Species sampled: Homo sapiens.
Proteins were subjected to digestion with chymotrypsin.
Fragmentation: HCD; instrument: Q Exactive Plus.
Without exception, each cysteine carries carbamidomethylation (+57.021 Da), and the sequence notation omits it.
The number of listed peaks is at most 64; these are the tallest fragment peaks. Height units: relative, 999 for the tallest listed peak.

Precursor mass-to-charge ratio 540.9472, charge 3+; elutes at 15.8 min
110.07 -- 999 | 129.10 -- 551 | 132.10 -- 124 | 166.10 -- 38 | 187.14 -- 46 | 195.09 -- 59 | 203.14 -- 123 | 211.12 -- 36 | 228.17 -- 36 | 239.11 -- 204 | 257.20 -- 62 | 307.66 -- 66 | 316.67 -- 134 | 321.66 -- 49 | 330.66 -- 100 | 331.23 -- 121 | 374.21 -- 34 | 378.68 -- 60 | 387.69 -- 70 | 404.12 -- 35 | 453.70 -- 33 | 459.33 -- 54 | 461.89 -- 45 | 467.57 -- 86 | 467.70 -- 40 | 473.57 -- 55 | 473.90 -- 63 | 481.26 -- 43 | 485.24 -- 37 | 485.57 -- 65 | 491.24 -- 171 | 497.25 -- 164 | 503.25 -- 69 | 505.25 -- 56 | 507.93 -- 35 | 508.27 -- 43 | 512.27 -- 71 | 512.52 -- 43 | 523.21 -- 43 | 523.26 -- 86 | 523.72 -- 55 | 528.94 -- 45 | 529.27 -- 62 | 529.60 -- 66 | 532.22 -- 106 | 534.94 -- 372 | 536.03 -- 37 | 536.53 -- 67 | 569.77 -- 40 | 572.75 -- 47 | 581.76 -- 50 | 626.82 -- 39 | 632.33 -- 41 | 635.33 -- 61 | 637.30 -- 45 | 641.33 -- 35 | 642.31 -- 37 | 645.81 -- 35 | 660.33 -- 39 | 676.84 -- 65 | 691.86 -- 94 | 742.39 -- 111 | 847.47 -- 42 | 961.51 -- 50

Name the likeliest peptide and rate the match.
#1 HTINGHNCEVKKAL: firm

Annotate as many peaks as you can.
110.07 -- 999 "imm(H)" | 129.10 -- 551 "n/a" | 132.10 -- 124 "y1" | 166.10 -- 38 "n/a" | 187.14 -- 46 "n/a" | 195.09 -- 59 "internal GH" | 203.14 -- 123 "y2" | 211.12 -- 36 "a2" | 228.17 -- 36 "internal VK" | 239.11 -- 204 "b2" | 257.20 -- 62 "internal KK" | 307.66 -- 66 "n/a" | 316.67 -- 134 "n/a" | 321.66 -- 49 "b6-18^2" | 330.66 -- 100 "b6^2" | 331.23 -- 121 "y3" | 374.21 -- 34 "n/a" | 378.68 -- 60 "b7-18^2" | 387.69 -- 70 "b7^2" | 404.12 -- 35 "internal NCE" | 453.70 -- 33 "n/a" | 459.33 -- 54 "y4" | 461.89 -- 45 "n/a" | 467.57 -- 86 "n/a" | 467.70 -- 40 "b8^2" | 473.57 -- 55 "n/a" | 473.90 -- 63 "n/a" | 481.26 -- 43 "y8^2" | 485.24 -- 37 "n/a" | 485.57 -- 65 "n/a" | 491.24 -- 171 "n/a" | 497.25 -- 164 "n/a" | 503.25 -- 69 "n/a" | 505.25 -- 56 "b5-18" | 507.93 -- 35 "n/a" | 508.27 -- 43 "n/a" | 512.27 -- 71 "n/a" | 512.52 -- 43 "n/a" | 523.21 -- 43 "b9-18^2" | 523.26 -- 86 "b5" | 523.72 -- 55 "b9-17^2" | 528.94 -- 45 "n/a" | 529.27 -- 62 "n/a" | 529.60 -- 66 "n/a" | 532.22 -- 106 "b9^2" | 534.94 -- 372 "precursor-18^3" | 536.03 -- 37 "n/a" | 536.53 -- 67 "n/a" | 569.77 -- 40 "n/a" | 572.75 -- 47 "b10-18^2" | 581.76 -- 50 "b10^2" | 626.82 -- 39 "n/a" | 632.33 -- 41 "a6" | 635.33 -- 61 "y11^2" | 637.30 -- 45 "n/a" | 641.33 -- 35 "n/a" | 642.31 -- 37 "b6-18" | 645.81 -- 35 "b11^2" | 660.33 -- 39 "b6" | 676.84 -- 65 "n/a" | 691.86 -- 94 "y12^2" | 742.39 -- 111 "y13^2" | 847.47 -- 42 "y7" | 961.51 -- 50 "y8"

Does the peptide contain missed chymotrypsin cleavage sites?
Count: 0.

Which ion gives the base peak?
mz=110.07; ion=imm(H); description=the immonium ion of histidine

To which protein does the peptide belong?
Heterogeneous nuclear ribonucleoprotein A3 (HNRNPA3, P51991), residues 189 to 202.